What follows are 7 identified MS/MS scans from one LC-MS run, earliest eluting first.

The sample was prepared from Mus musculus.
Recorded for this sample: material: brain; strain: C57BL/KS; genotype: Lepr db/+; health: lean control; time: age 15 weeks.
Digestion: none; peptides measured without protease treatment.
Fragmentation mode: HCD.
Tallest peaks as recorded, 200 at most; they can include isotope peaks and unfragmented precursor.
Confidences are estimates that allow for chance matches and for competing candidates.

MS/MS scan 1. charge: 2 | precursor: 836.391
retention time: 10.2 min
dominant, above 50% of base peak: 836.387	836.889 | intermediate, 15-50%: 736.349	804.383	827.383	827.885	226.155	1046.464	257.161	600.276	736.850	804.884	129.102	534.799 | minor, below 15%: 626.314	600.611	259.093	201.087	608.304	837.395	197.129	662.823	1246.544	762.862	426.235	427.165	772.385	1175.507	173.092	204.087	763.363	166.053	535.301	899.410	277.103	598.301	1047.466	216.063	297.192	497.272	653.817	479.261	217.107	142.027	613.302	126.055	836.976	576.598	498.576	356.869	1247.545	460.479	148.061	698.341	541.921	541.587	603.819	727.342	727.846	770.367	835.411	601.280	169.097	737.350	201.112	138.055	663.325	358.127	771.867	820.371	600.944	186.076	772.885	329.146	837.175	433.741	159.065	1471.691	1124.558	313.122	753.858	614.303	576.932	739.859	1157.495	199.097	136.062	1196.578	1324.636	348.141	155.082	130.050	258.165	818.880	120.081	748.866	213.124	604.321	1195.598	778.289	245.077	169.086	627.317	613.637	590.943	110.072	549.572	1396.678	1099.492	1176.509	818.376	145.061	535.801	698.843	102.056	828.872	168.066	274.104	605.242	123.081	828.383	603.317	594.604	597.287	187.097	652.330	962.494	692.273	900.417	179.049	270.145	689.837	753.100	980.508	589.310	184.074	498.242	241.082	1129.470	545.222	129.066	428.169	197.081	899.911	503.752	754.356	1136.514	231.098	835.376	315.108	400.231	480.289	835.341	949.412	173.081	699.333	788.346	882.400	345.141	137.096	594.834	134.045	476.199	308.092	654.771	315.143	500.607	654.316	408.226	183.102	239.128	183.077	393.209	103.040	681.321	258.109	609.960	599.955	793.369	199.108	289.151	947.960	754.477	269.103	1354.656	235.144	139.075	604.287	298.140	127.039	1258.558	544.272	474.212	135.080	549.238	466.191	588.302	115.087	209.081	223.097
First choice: EAPKAEPEKSEGAAEE
Match probability: 0.99
Modifications: none; Bonds covered: 14 of 15; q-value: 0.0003; Protein's organism: Mus musculus
Fragment ions: 836.39 = precursor 2+, 836.89 = precursor 2+ 13C, 736.35 = y14 2+, 827.38 = precursor-H2O 2+, 827.89 = precursor-H2O 2+ 13C, 226.16 = internal PK, 1046.46 = y10, 736.85 = y14 2+ 13C, 626.31 = b6, 259.09 = y2-H2O, 201.09 = b2, 608.30 = b6-H2O, 837.40 = precursor 2+ 13C2, 662.82 = b13 2+, 1246.54 = y12, 762.86 = b15 2+, 426.24 = b4, 1175.51 = y11, 173.09 = a2, 763.36 = b15 2+ 13C, 277.10 = y2, 1047.47 = y10 13C, 297.19 = internal APK, 497.27 = b5, 653.82 = b13-H2O 2+, 479.26 = b5-H2O, 1247.55 = y12 13C, 148.06 = y1, 698.34 = b14 2+, 727.34 = y14-H2O 2+, 727.85 = y14-H2O 2+ 13C, 169.10 = internal AP, 737.35 = y14 2+ 13C2, 663.33 = b13 2+ 13C, 771.87 = y15 2+, 820.37 = y8, 329.15 = internal EGAA, 1471.69 = y14, 753.86 = b15-H2O 2+, 1157.50 = y11-H2O, 1196.58 = b11, 1324.64 = b13, 348.14 = y3, 130.05 = y1-H2O, 627.32 = b6 13C, 1176.51 = y11 13C, 698.84 = b14 2+ 13C, 102.06 = a1, 274.10 = internal SEG, 605.24 = y6, 828.38 = precursor-H2O 2+ 13C2, 652.33 = internal PKAEPE, 962.49 = b9-H2O, 692.27 = y7, 270.15 = a3, 980.51 = b9, 129.07 = internal GA, 754.36 = b15-H2O 2+ 13C, 949.41 = y9, 345.14 = internal SEGA, 476.20 = y5, 654.32 = b13-H2O 2+ 13C, 408.23 = b4-H2O, 183.08 = b2-H2O, 258.11 = internal EGA, 298.14 = b3

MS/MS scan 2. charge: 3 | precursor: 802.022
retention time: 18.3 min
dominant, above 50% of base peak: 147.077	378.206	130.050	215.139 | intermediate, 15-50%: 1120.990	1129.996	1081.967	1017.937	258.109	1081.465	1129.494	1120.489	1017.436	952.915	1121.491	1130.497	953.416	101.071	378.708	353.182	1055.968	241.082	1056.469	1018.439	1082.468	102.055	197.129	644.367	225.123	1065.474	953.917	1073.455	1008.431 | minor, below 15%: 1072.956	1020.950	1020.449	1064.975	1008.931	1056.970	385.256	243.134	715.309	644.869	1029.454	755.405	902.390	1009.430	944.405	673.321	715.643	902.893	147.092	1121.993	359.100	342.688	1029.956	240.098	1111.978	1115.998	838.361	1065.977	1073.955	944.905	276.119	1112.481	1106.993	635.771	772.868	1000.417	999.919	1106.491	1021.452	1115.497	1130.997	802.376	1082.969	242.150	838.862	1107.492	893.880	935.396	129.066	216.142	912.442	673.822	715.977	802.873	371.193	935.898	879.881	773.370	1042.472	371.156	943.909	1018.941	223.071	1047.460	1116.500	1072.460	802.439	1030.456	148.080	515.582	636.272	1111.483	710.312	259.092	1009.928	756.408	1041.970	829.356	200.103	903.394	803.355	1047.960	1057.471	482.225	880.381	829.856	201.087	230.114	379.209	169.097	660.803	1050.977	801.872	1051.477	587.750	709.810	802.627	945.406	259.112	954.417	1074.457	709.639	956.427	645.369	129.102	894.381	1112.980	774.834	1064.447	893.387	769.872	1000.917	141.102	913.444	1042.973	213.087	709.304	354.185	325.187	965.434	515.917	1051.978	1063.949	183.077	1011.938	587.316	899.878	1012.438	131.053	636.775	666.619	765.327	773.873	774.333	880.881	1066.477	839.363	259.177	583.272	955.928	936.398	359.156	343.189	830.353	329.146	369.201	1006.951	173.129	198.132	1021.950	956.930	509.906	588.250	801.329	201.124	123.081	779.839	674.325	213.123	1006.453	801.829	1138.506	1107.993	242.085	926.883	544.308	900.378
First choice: ELQETQQERENEREEEAEQ
Match probability: 0.99
Modifications: none; Bonds covered: 10 of 18; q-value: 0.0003; Protein's organism: Mus musculus
Fragment ions: 147.08 = y1, 130.05 = y1-NH3, 215.14 = a2, 1120.99 = b18-H2O 2+ 13C, 1130.00 = b18 2+ 13C, 1081.97 = y17 2+ 13C, 1017.94 = y16 2+ 13C, 258.11 = y2-H2O, 1081.47 = y17 2+, 1129.49 = b18 2+, 1120.49 = b18-H2O 2+, 1017.44 = y16 2+, 952.92 = y15 2+, 1121.49 = b18-H2O 2+ 13C2, 1130.50 = b18 2+ 13C2, 953.42 = y15 2+ 13C, 101.07 = imm Q, 353.18 = b3-H2O, 1055.97 = b17-H2O 2+, 1056.47 = b17-H2O 2+ 13C, 1018.44 = y16 2+ 13C2, 1082.47 = y17 2+ 13C2, 102.06 = a1, 225.12 = b2-H2O, 1065.47 = b17 2+ 13C, 953.92 = y15 2+ 13C2, 1073.46 = y17-NH3 2+ 13C, 1008.43 = y16-H2O 2+, 1072.96 = y17-NH3 2+, 1020.95 = b16-H2O 2+ 13C, 1020.45 = b16-H2O 2+, 1064.98 = b17 2+, 1008.93 = y16-H2O 2+ 13C, 1056.97 = b17-H2O 2+ 13C2, 243.13 = b2, 1029.45 = b16 2+, 902.39 = y14 2+, 1009.43 = y16-H2O 2+ 13C2, 944.41 = y15-NH3 2+, 902.89 = y14 2+ 13C, 1121.99 = b18-H2O 2+ 13C3, 1029.96 = b16 2+ 13C, 838.36 = y13 2+, 1065.98 = b17 2+ 13C2, 1073.96 = y17-NH3 2+ 13C2, 944.91 = y15-NH3 2+ 13C, 276.12 = y2, 1021.45 = b16-H2O 2+ 13C2, 1131.00 = b18 2+ 13C3, 1082.97 = y17 2+ 13C3, 242.15 = internal LQ, 838.86 = y13 2+ 13C, 893.88 = y14-NH3 2+, 129.07 = y1-H2O, 216.14 = a2 13C, 371.19 = b3, 943.91 = y15-H2O 2+, 1018.94 = y16 2+ 13C3, 1072.46 = y17-H2O 2+, 1030.46 = b16 2+ 13C2, 148.08 = y1 13C, 710.31 = y11 2+ 13C, 259.09 = y2-NH3, 1009.93 = y16-H2O 2+ 13C3, 829.36 = y13-H2O 2+, 903.39 = y14 2+ 13C2, 1057.47 = b17-H2O 2+ 13C3, 482.23 = b4-H2O, 829.86 = y13-H2O 2+ 13C, 201.09 = internal EA, 230.11 = internal TQ, 709.81 = y11 2+, 945.41 = y15-NH3 2+ 13C2, 259.11 = y2-H2O 13C, 954.42 = y15 2+ 13C3, 1074.46 = y17-NH3 2+ 13C3, 956.43 = b15-NH3 2+, 894.38 = y14-NH3 2+ 13C, 774.83 = y12 2+ 13C, 893.39 = y14-H2O 2+, 354.19 = b3-H2O 13C, 183.08 = internal EA-H2O, 131.05 = y1-NH3 13C, 765.33 = y12-H2O 2+, 774.33 = y12 2+, 1066.48 = b17 2+ 13C3, 839.36 = y13 2+ 13C2, 583.27 = b5-H2O, 955.93 = b15-H2O 2+, 359.16 = internal QET, 830.35 = y13-H2O 2+ 13C2, 329.15 = y3-H2O, 1021.95 = b16-H2O 2+ 13C3, 956.93 = b15-NH3 2+ 13C

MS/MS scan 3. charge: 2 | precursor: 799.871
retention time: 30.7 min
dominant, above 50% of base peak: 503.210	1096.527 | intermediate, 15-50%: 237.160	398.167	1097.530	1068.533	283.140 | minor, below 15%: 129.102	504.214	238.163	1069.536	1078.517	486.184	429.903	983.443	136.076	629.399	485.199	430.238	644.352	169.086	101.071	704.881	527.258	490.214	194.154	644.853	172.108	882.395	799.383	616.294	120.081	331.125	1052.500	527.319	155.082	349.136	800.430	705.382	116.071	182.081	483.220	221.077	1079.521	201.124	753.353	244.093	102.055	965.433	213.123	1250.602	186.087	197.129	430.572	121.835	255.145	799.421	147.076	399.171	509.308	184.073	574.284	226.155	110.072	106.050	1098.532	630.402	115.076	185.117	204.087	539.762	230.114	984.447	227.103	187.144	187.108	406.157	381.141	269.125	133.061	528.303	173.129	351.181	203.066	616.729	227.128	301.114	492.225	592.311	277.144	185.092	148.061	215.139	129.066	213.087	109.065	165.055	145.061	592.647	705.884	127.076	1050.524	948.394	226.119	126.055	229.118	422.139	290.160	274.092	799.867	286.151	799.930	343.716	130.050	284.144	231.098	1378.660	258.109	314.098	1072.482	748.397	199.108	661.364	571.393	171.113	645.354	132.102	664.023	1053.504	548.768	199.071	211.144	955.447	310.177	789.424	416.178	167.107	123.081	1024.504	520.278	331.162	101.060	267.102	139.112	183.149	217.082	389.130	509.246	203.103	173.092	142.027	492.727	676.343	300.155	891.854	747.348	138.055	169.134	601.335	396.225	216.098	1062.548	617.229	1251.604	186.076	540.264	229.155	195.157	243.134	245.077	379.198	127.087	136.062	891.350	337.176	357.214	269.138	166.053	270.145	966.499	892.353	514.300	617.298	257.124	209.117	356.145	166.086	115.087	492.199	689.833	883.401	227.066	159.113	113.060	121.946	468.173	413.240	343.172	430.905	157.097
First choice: ERGPSPEETLPGQDS
Match probability: 0.99
Modifications: none; Bonds covered: 11 of 14; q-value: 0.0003; Protein's organism: Mus musculus
Fragment ions: 503.21 = y5, 1096.53 = b10, 398.17 = internal PGQD, 1097.53 = b10 13C, 1068.53 = a10, 283.14 = internal PGQ, 504.21 = y5 13C, 1069.54 = a10 13C, 1078.52 = b10-H2O, 486.18 = y5-NH3, 983.44 = b9, 485.20 = y5-H2O, 101.07 = imm Q, 527.26 = b5, 882.40 = b8, 616.29 = y6, 331.13 = y3-H2O, 155.08 = internal GP, 349.14 = y3, 483.22 = b9-H2O 2+, 221.08 = y2, 1079.52 = b10-H2O 13C, 753.35 = b7, 244.09 = internal QD, 102.06 = a1, 965.43 = b9-H2O, 1250.60 = b12, 186.09 = internal GQ, 197.13 = internal TL-H2O, 399.17 = internal PGQD 13C, 106.05 = y1, 1098.53 = b10 13C2, 539.76 = b10-H2O 2+, 984.45 = b9 13C, 227.10 = internal PE, 187.14 = internal TL-CO, 406.16 = y4, 269.13 = b2-NH3, 203.07 = y2-H2O, 301.11 = internal GQD, 492.23 = b9 2+, 185.09 = internal PS, 215.14 = internal TL, 213.09 = internal ET-H2O, 799.87 = precursor 2+, 286.15 = b2, 284.14 = internal PGQ 13C, 231.10 = internal ET, 1378.66 = b13, 1072.48 = y10, 199.11 = internal PE-CO, 548.77 = b10 2+, 211.14 = internal LP, 955.45 = a9, 183.15 = internal LP-CO, 389.13 = y4-NH3, 509.25 = b5-H2O, 203.10 = internal ET-CO, 492.73 = b9 2+ 13C, 747.35 = b14 2+, 396.23 = internal LPGQ, 216.10 = internal QD-CO, 1251.60 = b12 13C, 540.26 = b10-H2O 2+ 13C, 127.09 = internal GP-CO, 617.30 = y6 13C, 356.15 = internal PEE, 689.83 = b13 2+, 883.40 = b8 13C, 343.17 = b3, 157.10 = internal PS-CO

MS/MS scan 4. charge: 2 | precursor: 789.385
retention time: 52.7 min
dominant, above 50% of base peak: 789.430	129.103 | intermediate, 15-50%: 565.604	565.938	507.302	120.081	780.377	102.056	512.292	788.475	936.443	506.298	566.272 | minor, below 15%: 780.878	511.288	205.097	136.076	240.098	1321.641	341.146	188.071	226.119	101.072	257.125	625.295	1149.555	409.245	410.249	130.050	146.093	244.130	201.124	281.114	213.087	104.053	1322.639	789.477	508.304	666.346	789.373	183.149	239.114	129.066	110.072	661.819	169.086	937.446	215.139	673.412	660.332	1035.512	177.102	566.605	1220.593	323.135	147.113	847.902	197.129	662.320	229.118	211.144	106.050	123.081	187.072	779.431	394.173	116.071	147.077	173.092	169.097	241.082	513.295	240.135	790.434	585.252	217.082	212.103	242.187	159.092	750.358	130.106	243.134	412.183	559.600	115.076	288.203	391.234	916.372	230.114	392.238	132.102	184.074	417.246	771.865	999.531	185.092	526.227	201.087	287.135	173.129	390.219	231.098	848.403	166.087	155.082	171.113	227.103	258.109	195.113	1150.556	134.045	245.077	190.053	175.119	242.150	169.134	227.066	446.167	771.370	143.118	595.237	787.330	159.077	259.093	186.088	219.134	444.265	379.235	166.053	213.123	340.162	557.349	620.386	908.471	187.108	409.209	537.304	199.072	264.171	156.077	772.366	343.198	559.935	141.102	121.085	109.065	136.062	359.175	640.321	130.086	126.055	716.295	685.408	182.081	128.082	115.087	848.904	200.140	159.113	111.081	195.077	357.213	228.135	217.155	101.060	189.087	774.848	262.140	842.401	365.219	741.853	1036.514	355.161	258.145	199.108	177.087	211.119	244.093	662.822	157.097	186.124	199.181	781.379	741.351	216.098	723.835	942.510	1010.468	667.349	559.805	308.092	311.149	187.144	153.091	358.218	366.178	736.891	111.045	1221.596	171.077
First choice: QQTANVFENEERL
Match probability: 0.99
Modifications: none; Bonds covered: 9 of 12; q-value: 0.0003; Protein's organism: Mus musculus
Fragment ions: 120.08 = imm F, 780.38 = precursor-H2O 2+, 102.06 = imm E, 936.44 = y7, 566.27 = y9-H2O 2+, 780.88 = precursor-H2O 2+ 13C, 240.10 = b2-NH3, 1321.64 = y11, 341.15 = b3-NH3, 101.07 = a1, 257.13 = b2, 625.30 = b6-NH3, 1149.56 = y9, 1322.64 = y11 13C, 239.11 = b2-H2O, 937.45 = y7 13C, 660.33 = y5, 1035.51 = y8, 1220.59 = y10, 412.18 = b4-NH3, 288.20 = y2, 132.10 = y1, 417.25 = y3, 526.23 = b5-NH3, 287.14 = internal TAN, 1150.56 = y9 13C, 340.16 = b3-H2O, 121.09 = imm F 13C, 1036.51 = y8 13C, 781.38 = precursor-H2O 2+ 13C2, 723.84 = b12 2+, 1221.60 = y10 13C

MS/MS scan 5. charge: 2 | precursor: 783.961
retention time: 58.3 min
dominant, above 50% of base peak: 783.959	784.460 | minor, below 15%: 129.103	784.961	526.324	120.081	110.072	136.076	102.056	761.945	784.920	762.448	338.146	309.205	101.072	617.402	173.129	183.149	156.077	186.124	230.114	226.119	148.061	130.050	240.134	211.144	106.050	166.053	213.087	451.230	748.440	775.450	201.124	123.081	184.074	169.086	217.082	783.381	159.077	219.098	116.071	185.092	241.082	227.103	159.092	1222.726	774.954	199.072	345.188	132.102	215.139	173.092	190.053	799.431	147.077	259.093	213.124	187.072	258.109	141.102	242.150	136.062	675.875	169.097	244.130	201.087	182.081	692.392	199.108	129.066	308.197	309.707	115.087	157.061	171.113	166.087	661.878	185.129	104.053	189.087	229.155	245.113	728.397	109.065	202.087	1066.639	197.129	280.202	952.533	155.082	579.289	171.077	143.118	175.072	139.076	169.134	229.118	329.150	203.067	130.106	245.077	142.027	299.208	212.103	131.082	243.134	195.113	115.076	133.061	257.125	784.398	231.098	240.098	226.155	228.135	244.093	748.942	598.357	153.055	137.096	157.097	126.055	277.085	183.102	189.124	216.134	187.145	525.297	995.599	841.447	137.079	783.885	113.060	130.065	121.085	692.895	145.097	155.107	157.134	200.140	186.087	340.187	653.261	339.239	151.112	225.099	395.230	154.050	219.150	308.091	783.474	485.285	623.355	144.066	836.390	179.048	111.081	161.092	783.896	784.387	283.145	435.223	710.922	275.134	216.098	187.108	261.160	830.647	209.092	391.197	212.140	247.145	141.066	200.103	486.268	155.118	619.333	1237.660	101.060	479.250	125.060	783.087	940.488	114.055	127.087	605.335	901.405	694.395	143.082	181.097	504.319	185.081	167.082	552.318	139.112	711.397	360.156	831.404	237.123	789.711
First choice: TSRGVAGALRPLLQGA
Match probability: 0.90
Modifications: none; Bonds covered: 7 of 15; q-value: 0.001; Protein's organism: Mus musculus
Fragment ions: 783.96 = precursor 2+, 784.46 = precursor 2+ 13C, 784.96 = precursor 2+ 13C2, 101.07 = imm Q, 775.45 = precursor-NH3 2+, 1222.73 = y13, 774.95 = precursor-H2O 2+, 345.19 = b3, 147.08 = y2, 258.11 = y3-NH3, 129.07 = y2-H2O, 189.09 = b2, 1066.64 = y11, 952.53 = b10-NH3, 171.08 = b2-H2O, 257.13 = y3-H2O, 598.36 = y6, 525.30 = b11-NH3 2+, 995.60 = y10, 485.29 = b10 2+, 161.09 = a2, 710.92 = b14 2+, 275.13 = y3
Likely interfering peptide: ATGKQELAKYFLAE [z=2] - 148.06 = y1, 173.09 = b2, 219.10 = y2, 230.11 = b3, 479.25 = y4, 486.27 = b5, 728.40 = b7, 799.43 = b8, 841.45 = y7, 1237.66 = b11

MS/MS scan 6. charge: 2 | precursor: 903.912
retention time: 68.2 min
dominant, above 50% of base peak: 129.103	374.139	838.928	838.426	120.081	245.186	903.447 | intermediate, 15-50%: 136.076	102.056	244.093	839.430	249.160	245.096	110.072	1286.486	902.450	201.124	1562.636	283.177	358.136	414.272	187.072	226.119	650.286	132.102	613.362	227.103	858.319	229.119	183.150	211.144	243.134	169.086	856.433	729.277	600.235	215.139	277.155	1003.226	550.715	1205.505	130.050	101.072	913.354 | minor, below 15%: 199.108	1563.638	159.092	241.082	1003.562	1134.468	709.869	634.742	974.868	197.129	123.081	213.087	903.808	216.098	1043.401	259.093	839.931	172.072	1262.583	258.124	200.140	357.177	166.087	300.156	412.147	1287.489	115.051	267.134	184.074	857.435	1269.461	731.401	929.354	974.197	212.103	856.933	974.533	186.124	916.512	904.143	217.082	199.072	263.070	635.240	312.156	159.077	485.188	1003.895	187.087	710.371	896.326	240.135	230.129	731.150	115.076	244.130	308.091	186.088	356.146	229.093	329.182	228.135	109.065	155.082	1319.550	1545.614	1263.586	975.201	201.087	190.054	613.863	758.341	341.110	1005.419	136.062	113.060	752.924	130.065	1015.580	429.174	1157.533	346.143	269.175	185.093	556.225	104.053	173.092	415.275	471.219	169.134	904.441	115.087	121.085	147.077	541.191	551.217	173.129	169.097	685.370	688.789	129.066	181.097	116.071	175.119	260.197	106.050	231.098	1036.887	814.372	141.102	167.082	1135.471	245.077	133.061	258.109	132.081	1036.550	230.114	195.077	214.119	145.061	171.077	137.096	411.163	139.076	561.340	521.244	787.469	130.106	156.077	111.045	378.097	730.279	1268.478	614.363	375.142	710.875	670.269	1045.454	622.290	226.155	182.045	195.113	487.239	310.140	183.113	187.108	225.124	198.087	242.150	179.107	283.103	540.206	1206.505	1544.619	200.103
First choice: LYPM[+15.9949]EPEEEANGGEIL
Match probability: 0.90
Modifications: oxidation on M4; Bonds covered: 9 of 15; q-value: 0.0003; Protein's organism: Mus musculus
Fragment ions: 245.19 = y2, 136.08 = imm Y, 102.06 = imm E, 249.16 = a2, 1562.64 = b14, 650.29 = b5, 132.10 = y1, 277.16 = b2, 1205.51 = b10, 1563.64 = b14 13C, 1134.47 = b9, 1319.55 = b11, 1545.61 = b14-NH3, 1005.42 = b8, 1157.53 = y11, 104.05 = imm M, 1135.47 = b9 13C, 521.24 = b4, 622.29 = a5, 1206.51 = b10 13C, 1544.62 = b14-H2O

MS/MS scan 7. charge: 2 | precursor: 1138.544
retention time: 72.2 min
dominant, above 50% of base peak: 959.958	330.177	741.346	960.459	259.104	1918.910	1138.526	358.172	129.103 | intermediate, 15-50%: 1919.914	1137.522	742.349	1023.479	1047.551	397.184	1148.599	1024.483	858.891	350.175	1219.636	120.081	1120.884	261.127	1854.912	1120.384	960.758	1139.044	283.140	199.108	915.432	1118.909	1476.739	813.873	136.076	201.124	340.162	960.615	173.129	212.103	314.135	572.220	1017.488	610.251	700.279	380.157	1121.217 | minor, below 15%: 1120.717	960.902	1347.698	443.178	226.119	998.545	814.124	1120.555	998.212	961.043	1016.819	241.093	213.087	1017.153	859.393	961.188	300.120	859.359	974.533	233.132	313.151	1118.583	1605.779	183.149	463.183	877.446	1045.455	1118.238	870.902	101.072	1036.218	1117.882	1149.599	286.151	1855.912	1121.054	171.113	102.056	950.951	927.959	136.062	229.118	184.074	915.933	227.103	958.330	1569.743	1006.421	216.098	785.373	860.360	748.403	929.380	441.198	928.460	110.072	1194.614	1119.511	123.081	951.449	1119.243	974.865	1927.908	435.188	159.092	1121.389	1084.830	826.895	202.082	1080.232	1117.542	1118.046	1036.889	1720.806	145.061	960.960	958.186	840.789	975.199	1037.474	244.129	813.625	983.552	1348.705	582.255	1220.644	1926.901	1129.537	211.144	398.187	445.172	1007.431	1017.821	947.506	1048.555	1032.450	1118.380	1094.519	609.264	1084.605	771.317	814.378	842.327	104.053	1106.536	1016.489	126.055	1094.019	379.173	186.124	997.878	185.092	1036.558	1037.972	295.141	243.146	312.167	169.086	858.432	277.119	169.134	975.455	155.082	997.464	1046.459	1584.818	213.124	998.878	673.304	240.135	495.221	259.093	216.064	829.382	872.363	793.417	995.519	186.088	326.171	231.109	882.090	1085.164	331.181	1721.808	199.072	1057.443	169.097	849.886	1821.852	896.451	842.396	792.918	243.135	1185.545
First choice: SGGGVPTDEEQATGLEREIM[+15.9949]IA
Match probability: 0.99
Modifications: oxidation on M20; Bonds covered: 17 of 21; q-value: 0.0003
Fragment ions: 959.96 = y17 2+, 330.18 = a5, 960.46 = y17 2+ 13C, 259.10 = b4, 1918.91 = y17, 358.17 = b5, 1919.91 = y17 13C, 1047.55 = y9, 1148.60 = y10, 350.18 = y3, 1219.64 = y11, 1854.91 = y17-CH4SO, 1476.74 = y13, 340.16 = b5-H2O, 314.14 = internal PTD, 572.22 = internal PTDEE, 700.28 = internal PTDEEQ, 1347.70 = y12, 443.18 = internal PTDE, 241.09 = b4-H2O, 1605.78 = y14, 877.45 = y7, 101.07 = imm Q, 1149.60 = y10 13C, 1855.91 = y17-CH4SO 13C, 102.06 = imm E, 950.95 = y17-H2O 2+, 927.96 = y17-CH4SO 2+, 184.07 = b3-H2O, 748.40 = y6, 929.38 = b10, 928.46 = y17-CH4SO 2+ 13C, 951.45 = y17-H2O 2+ 13C, 1927.91 = b19 13C, 202.08 = b3, 1720.81 = y15, 145.06 = b2, 1037.47 = b20 2+, 983.55 = y9-CH4SO, 1348.71 = y12 13C, 1220.64 = y11 13C, 1926.90 = b19, 1129.54 = precursor-H2O 2+, 1048.56 = y9 13C, 1094.52 = b21 2+ 13C, 1084.61 = y10-CH4SO, 104.05 = imm M, 1106.54 = precursor-CH4SO 2+, 1094.02 = b21 2+, 1037.97 = b20 2+ 13C, 231.11 = a4, 331.18 = a5 13C, 1721.81 = y15 13C, 1057.44 = b11, 1821.85 = y16